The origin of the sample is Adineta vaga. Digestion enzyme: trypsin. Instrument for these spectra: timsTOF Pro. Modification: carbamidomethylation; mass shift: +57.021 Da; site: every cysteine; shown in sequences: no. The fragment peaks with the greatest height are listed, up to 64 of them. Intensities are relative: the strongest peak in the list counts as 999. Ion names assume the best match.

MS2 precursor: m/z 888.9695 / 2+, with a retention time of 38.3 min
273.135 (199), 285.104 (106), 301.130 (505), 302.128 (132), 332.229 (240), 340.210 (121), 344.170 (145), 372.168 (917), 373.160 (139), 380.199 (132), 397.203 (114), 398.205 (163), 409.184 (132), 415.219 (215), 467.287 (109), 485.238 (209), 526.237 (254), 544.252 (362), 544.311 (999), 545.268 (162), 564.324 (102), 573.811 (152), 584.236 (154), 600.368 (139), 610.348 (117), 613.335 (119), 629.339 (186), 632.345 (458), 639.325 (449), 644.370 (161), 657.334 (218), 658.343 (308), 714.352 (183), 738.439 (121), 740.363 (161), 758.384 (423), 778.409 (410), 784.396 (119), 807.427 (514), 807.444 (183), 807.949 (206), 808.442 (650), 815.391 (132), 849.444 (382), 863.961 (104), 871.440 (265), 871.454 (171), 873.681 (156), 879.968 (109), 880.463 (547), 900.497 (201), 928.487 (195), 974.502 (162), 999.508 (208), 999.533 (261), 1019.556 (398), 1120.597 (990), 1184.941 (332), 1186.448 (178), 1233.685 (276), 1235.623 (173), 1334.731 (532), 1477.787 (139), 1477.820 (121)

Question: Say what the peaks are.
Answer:
332.229  y3
544.311  y5
778.409  y7
849.444  y8
1019.556  y10
1120.597  y11
1233.685  y12
1334.731  y13
807.444  y16^2
301.130  b2
372.168  b3
544.252  b5
657.334  b6
758.384  b7
815.391  b8
928.487  b9
999.533  b10
573.811  b11^2
613.335  y6-H2O
526.237  b5-H2O
639.325  b6-H2O
740.363  b7-H2O
714.352  b14-H2O^2
273.135  a2
344.170  a3
629.339  a6
900.497  a9
879.968  parent-H2O^2
880.463  parent-NH3^2
398.205  internal PDGK
807.949  y16^2+i

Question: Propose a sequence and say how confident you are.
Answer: YHAATITGLAFSPDGKK [99%]

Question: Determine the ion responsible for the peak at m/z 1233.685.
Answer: m/z 1233.685 = y12; the last 12 residues (ITGLAFSPDGKK), charge 1+.

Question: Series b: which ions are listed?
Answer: b2, b3, b5, b6, b7, b8, b9, b10 and b11.

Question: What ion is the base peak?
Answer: The signal at m/z 544.311 corresponds to y5, namely the last 5 residues (PDGKK), charge 1+.